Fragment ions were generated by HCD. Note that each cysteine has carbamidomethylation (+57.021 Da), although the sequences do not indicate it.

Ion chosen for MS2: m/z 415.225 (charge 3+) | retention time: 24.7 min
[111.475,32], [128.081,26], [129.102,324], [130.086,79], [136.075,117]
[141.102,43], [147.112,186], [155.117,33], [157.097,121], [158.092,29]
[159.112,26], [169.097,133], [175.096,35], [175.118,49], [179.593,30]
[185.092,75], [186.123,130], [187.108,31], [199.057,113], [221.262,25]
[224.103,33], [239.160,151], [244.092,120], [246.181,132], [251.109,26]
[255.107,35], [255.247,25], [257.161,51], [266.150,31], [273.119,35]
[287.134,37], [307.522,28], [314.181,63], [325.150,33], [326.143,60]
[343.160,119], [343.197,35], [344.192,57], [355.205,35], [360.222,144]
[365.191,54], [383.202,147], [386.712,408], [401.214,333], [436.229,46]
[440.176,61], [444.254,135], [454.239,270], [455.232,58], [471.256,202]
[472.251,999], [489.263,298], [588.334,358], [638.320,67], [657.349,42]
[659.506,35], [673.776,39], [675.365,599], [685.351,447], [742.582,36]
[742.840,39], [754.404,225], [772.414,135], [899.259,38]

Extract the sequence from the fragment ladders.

With m/z 415.225 and charge 3+, the precursor has a neutral mass of 1242.653 Da.

y series, read from the C-terminus, beginning at water plus a proton (19.018):
y1 147.112: +128.094 = K
y2 246.181: +99.069 = V
y3 360.222: +114.041 = N
y4 489.263: +129.041 = E
y5 588.334: +99.071 = V
y6 675.365: +87.031 = S
y7 772.414: +97.049 = P
Remainder from the last y ion to MH+: 471.25 = a gap of unknown composition

b fragments, read from the N-terminus, starting with one proton (1.007):
b2 186.123: +185.116 = possibly G + K
b4 344.192: +158.069 = possibly A + S, or G + T
b5 401.214: +57.022 = G
b6 472.251: +71.037 = A

The steps fix [gap 185.116][gap 158.069]GAPSVENVK, where a mass stands for residues that they leave open.

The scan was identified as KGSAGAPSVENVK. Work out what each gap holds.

185.116 Da is KG, whose residues add up to 185.116.
158.069 Da is SA, whose residues add up to 158.069.
The peptide's calculated mass is 1242.657 Da.

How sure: 99%
Fragment matches:
129.102 y1-H2O
130.086 y1-NH3
147.112 y1
157.097 int. PS-CO
159.112 int. SV-CO
169.097 b2-NH3
185.092 int. PS
186.123 b2
187.108 int. SV
244.092 int. EN
246.181 y2
273.119 int. GSAG
287.134 int. SAGA
325.150 int. VEN-H2O
343.160 int. VEN
343.197 y3-NH3
344.192 b4
360.222 y3
383.202 b5-H2O
386.712 y7(2+)
401.214 b5
444.254 a6
454.239 b6-H2O
471.256 y4-H2O
472.251 b6
489.263 y4
588.334 y5
638.320 b8-H2O
657.349 y6-H2O
675.365 y6
754.404 y7-H2O
772.414 y7